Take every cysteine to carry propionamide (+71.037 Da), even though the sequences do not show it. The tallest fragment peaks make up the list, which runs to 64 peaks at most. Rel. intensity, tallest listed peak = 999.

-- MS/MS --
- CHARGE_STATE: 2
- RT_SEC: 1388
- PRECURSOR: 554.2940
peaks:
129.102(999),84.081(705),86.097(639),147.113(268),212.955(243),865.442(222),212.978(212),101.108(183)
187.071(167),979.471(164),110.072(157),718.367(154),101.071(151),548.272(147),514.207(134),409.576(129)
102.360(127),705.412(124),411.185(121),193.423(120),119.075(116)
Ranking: {"KNFGLGEQSK": "99%"}
Modified residues: none | Formula: C48H78N14O16 | Calculated monoisotopic mass: 1106.5720 Da | Explained intensity: 69% | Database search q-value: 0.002 | From protein: Solute carrier family 13 member 2 (SLC13A2, A0AAA9TIC9) | Taxon: Bos taurus
Marked peaks: 147.113 (y1), 548.272 (y5), 718.367 (y7), 865.442 (y8), 979.471 (y9), 129.102 (y1-H2O), 101.108 (a1), 84.081 (imm K-NH3), 86.097 (imm L/I), 101.071 (imm Q)

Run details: Sampled organism(s): Bos taurus. Sample conditions: strain: German Holstein; material: kidney cortex and medulla; medium: total mixed ration, 15% crude protein. Proteins were proteolysed with trypsin. Measurements were performed with Q Exactive HF as the instrument.